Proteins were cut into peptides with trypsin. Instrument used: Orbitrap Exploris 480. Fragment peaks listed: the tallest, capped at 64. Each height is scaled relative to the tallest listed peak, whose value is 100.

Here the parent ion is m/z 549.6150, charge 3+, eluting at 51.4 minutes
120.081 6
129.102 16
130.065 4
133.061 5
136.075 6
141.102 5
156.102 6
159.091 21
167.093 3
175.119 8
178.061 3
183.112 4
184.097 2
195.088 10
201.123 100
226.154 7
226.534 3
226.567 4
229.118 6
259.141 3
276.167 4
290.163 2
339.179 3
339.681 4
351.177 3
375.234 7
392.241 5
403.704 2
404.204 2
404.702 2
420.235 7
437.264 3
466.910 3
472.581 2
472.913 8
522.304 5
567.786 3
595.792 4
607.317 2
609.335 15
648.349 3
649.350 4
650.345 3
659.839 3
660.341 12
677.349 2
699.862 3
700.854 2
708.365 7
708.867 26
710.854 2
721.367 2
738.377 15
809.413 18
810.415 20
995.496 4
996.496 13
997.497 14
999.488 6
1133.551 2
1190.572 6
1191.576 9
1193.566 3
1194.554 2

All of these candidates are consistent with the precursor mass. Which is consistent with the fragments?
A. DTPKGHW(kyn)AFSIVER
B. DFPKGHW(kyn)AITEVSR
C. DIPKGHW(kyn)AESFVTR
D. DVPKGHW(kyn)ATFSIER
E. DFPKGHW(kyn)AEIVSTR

Option C.

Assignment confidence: fairly confident
Ions assigned: [(120.081, "imm. F"), (159.091, "imm. W"), (167.093, "GH-CO internal"), (175.119, "y1"), (195.088, "GH internal"), (201.123, "a2"), (226.154, "PK internal"), (229.118, "b2"), (259.141, "y2-NH3"), (276.167, "y2"), (375.234, "y3"), (420.235, "PKGH internal"), (522.304, "y4"), (609.335, "y5"), (648.349, "b6"), (700.854, "y12-H2O²⁺"), (738.377, "y6"), (809.413, "y7"), (999.488, "y8"), (1193.566, "y10")]